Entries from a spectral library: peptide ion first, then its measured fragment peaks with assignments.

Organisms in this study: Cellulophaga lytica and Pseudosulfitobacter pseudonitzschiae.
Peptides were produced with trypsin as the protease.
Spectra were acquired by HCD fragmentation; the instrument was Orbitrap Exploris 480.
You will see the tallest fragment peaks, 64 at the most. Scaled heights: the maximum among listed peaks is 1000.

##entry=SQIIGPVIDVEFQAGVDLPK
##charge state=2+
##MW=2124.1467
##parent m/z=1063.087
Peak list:
105.066 51, 120.081 49 [Imm-F], 129.102 82 [y1-H2O], 169.134 59 [int. PV-CO], 181.061 60, 197.128 45 [int. PV], 199.072 52 [b2-NH3], 199.181 55, 216.098 1000 [b2], 216.124 47
226.155 41 [y2-H2O], 244.166 154 [y2], 254.151 77 [int. GPV], 318.112 82, 329.132 48, 329.182 903 [b3], 339.240 89 [y3-H2O], 357.249 54 [y3], 367.235 89 [int. IGPV], 386.203 106
414.273 49 [a4], 425.242 83 [b4-NH3], 431.198 55, 442.269 105 [b4], 464.255 44, 471.292 69 [a5], 472.281 90 [y4], 482.262 71 [b5-NH3], 499.289 86 [b5], 581.331 57
582.327 46, 628.368 91 [y6], 630.355 55, 695.409 77 [b7], 699.403 120 [y7], 810.442 46 [y8-NH3], 813.940 59 [y15(2+)], 814.446 95 [y15(2+) iso1], 827.466 89 [y8], 842.476 49
842.949 45, 846.422 52, 899.507 61, 913.552 41, 974.532 130 [y9], 1103.576 186 [y10], 1113.605 44, 1187.615 66, 1202.627 117 [y11], 1203.653 119
1206.125 48, 1309.753 63, 1317.669 291 [y12], 1327.646 56, 1356.774 61, 1430.757 204 [y13], 1441.728 47, 1529.840 41 [y14], 1626.889 180 [y15], 1627.874 289
1683.909 335 [y16], 1685.847 110, 1796.998 56 [y17], 1798.017 78
Probability correct: 99%

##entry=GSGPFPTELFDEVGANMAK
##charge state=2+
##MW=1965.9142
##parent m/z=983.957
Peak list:
104.053 71 [Imm-M], 115.087 86, 120.081 107 [Imm-F], 127.087 72 [int. GP-CO], 129.103 95 [y1-H2O], 147.113 80 [y1], 155.081 152 [int. GP], 172.108 114, 217.135 211 [int. PF-CO], 218.150 99 [y2]
245.130 181 [int. PF], 274.156 93, 299.135 120 [b4], 300.155 95, 302.151 138 [int. GPF], 310.140 85 [int. PTE-H2O], 328.151 137 [int. PTE], 349.191 78 [y3], 371.170 102, 400.198 289
401.190 94, 418.209 347 [a5], 428.194 391 [b5-H2O], 441.237 166 [int. PTEL], 446.205 375 [b5], 463.233 147 [y4], 515.260 66, 534.270 90 [y5], 591.293 477 [y6], 690.363 220 [y7]
703.325 102, 752.360 74 [y14-H2O(2+)], 755.337 95 [b8-H2O], 761.368 453 [y14(2+)], 761.868 567 [y14(2+) iso1], 816.400 86, 819.406 222 [y8], 821.403 183, 835.404 80, 853.411 76
883.931 94, 911.944 82 [y17(2+)], 912.443 141 [y17(2+) iso1], 931.449 71, 934.435 344 [y9], 974.973 77, 975.463 111, 975.990 92, 990.520 80, 1081.500 560 [y10]
1173.561 75, 1191.569 71, 1194.583 387 [y11], 1269.579 120, 1305.631 79, 1323.627 176 [y12], 1324.616 184, 1338.646 75, 1419.671 100, 1424.676 191 [y13]
1439.700 80, 1504.706 85 [b15], 1521.730 1000 [y14], 1668.799 71 [y15]
Probability correct: 90%

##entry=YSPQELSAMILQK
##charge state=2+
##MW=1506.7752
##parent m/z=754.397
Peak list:
101.071 29 [Imm-Q], 114.734 14, 115.087 48, 120.081 19, 129.102 47 [y1-H2O], 136.076 82 [Imm-Y], 147.113 69 [y1], 178.087 29, 185.092 19 [int. SP], 198.124 59 [int. PQ-CO]
217.137 17, 223.108 91 [a2], 226.119 321 [int. PQ], 240.135 14, 242.151 24 [int. LQ], 251.103 51 [b2], 257.162 40 [y2-H2O], 258.110 17 [int. QE], 258.146 60 [y2-NH3], 275.171 78 [y2]
327.167 22, 355.162 241 [int. PQE], 388.255 148 [y3], 403.201 37 [int. LSAM], 442.195 39 [int. SPQE], 468.247 83 [int. PQEL], 476.217 15 [b4], 501.340 68 [y4], 516.284 29, 555.276 36 [int. PQELS]
571.814 82 [y10-H2O(2+)], 580.825 31 [y10(2+)], 605.251 15 [b5], 608.300 19, 620.337 22 [y11-H2O(2+)], 620.835 178 [y11-NH3(2+)], 626.315 21 [int. PQELSA], 629.348 1000 [y11(2+)], 632.385 59 [y5], 633.377 15
643.274 14, 644.340 14, 645.331 26, 672.864 54 [y12(2+)], 703.417 100 [y6], 745.388 16 [p-H2O(2+)], 756.359 15, 757.356 68, 758.385 16, 773.402 15
790.449 320 [y7], 859.993 16, 870.440 60, 886.475 15, 903.535 269 [y8], 983.509 42, 1014.569 32 [y9-H2O], 1015.552 15 [y9-NH3], 1032.576 389 [y9], 1111.590 15
1142.623 15 [y10-H2O], 1143.602 67 [y10-NH3], 1160.631 109 [y10], 1257.689 121 [y11]
Probability correct: 99%